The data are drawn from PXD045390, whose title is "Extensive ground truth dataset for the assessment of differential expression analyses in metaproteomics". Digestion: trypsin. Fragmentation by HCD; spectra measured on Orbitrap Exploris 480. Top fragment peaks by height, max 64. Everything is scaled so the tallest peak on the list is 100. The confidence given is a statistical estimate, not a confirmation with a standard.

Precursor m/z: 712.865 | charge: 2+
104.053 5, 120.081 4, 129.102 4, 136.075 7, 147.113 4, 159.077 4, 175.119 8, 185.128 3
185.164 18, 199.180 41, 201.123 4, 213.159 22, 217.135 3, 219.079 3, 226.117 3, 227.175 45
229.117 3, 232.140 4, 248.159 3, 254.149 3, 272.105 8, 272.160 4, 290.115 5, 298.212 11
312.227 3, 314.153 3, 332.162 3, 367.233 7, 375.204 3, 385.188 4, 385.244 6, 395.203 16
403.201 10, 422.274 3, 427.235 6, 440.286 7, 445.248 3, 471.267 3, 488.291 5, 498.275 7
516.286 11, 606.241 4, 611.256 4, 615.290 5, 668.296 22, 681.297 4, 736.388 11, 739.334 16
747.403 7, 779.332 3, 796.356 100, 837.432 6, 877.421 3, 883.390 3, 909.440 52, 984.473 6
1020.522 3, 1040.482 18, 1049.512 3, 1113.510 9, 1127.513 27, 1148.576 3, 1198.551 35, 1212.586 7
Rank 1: LLASMIGAGTDYGR (very high)
Modifications: none
Formula: C61H101N17O20S
Calculated mass: 1423.7129 Da
Bonds covered: 10 of 13
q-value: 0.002
Observed mass: 1423.715 Da
Residues whose order the peaks leave open: G9-D11
Ions assigned: 175.119 is y1, 232.140 is y2, 395.203 is y3, 668.296 is y6, 739.334 is y7, 796.356 is y8, 909.440 is y9, 1040.482 is y10, 1127.513 is y11, 1198.551 is y12, 227.175 is b2, 298.212 is b3, 385.244 is b4, 516.286 is b5, 779.332 is y8-NH3, 367.233 is b4-H2O, 498.275 is b5-H2O, 199.180 is a2, 488.291 is a5, 159.077 is int. AS, 185.128 is int. LA, 219.079 is int. SM, 254.149 is int. LAS-H2O, 272.105 is int. ASM-H2O, 272.160 is int. LAS, 290.115 is int. ASM, 314.153 is int. SMI-H2O, 332.162 is int. SMI, 403.201 is int. LASM, 104.053 is imm(M), 136.075 is imm(Y)
Apparently also in the isolation window: VLVEM[Oxidation]TPYDLTK, charge 2, m/z 712.87; its peaks: 147.113 is y1, 213.159 is b2, 248.159 is y2, 312.227 is b3, 736.388 is y6, 837.432 is y7, 984.473 is y8, 1113.510 is y9, 1212.586 is y10